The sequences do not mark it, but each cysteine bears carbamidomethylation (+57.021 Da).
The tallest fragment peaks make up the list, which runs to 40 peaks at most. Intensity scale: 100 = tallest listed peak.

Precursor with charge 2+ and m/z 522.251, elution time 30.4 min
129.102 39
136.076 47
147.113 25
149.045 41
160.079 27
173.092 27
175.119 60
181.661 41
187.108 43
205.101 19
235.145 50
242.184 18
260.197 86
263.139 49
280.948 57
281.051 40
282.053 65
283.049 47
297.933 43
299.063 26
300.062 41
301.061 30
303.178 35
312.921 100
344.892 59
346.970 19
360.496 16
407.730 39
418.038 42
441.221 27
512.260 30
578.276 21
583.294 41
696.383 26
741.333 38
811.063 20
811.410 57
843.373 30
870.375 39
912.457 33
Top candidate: MTDLAAHER
Assignment confidence: 0.99
Mods: none
Molecular formula: C42H70N14O15S
Monoisotopic mass: 1042.4866 Da
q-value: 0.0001
Protein: Possible transcriptional regulatory protein (Probably MarR-family) (Rv0042c, P71699)
Residues: 102-110
Matched peaks: 175.119 y(1), 205.101 a(2), 441.221 y(3), 512.260 y(4), 583.294 y(5), 696.383 y(6), 811.410 y(7), 912.457 y(8)

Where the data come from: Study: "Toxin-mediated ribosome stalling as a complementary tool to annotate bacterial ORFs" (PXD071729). The sample originates from Mycobacterium tuberculosis H37Rv. The digest was prepared with trypsin. MS/MS acquired on Orbitrap Eclipse.